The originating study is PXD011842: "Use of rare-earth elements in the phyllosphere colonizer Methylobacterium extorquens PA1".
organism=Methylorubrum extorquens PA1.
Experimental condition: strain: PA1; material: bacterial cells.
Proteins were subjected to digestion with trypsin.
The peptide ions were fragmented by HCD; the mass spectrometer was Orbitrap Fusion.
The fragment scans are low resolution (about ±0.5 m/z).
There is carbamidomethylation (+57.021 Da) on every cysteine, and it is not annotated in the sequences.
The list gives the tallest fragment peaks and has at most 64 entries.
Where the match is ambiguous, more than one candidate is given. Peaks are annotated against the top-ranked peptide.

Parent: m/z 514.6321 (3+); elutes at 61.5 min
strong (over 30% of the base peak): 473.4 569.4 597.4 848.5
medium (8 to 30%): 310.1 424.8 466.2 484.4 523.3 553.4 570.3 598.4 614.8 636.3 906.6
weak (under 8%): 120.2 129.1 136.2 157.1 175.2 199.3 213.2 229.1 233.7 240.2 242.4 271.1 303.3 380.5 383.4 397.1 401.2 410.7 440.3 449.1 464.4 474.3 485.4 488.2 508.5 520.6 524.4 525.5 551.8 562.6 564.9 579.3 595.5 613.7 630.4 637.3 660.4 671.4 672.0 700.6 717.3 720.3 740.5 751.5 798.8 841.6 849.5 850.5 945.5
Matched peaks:
- 175.2: y_1 +R
- 303.3: y_3 +GA
- 466.2: y_4 +Y
- 523.3: y_5 +G
- 636.3: y_6 +L
- 751.5: y_7 +D
- 848.5: y_8 +P
- 424.8: y_8^2
- 945.5: y_9 +P
- 473.4: y_9^2
- 383.4: b_3 +RIL
- 484.4: b_4 +T
- 597.4: b_5 +I
- 906.6: b_8 +PPD
- 129.1: a_1
- 569.4: a_5
- 136.2: imm Y
- 485.4: b_4 M+1
- 524.4: y_5 M+1
- 598.4: b_5 M+1
- 637.3: y_6 M+1
- 849.5: y_8 M+1
Proposed sequence: RILTIPPDLGYGAR (99%)
Calculated monoisotopic mass: 1540.8726 Da; Precursor mass error: +1.2 ppm; From protein: Peptidyl-prolyl cis-trans isomerase (Mchl_5109, B7KU82); Location: 105-118; Taxon: Methylorubrum extorquens; Neutral mass: 1540.874 Da